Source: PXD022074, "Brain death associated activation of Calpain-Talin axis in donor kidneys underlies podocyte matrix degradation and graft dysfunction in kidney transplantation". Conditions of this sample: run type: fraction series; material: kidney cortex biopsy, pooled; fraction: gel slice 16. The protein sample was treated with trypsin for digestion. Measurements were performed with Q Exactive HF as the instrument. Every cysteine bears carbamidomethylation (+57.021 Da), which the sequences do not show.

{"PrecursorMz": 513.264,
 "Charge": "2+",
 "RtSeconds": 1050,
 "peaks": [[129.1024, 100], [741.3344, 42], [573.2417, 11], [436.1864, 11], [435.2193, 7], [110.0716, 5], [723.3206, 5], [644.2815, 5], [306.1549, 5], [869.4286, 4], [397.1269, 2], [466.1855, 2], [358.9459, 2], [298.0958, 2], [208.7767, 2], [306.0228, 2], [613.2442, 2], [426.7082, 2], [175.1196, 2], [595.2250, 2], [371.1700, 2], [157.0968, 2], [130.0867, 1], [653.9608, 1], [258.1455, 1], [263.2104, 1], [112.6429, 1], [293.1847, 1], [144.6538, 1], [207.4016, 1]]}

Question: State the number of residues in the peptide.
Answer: 9 residues.

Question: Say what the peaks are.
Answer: y3 436.19; y4 573.24; y5 644.28; y6 741.33; y6^2+ 371.17; y7 869.43; y7^2+ 435.22; b2 157.10; y1-17 130.09; y2-18 258.15; y6-18 723.32; y7-17^2+ 426.71; a2 129.10; HC internal 298.10; PAH internal 306.15; PAHC internal 466.19; PAHCE internal 595.23; imm. H 110.07

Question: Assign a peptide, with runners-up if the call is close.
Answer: GVKPAHCEK
Conf.: very high

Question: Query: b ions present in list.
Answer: b2.

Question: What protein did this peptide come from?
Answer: Ketimine reductase mu-crystallin (CRYM, Q14894), residues 278 to 286.

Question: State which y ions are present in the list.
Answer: y3, y4, y5, y6 and y7.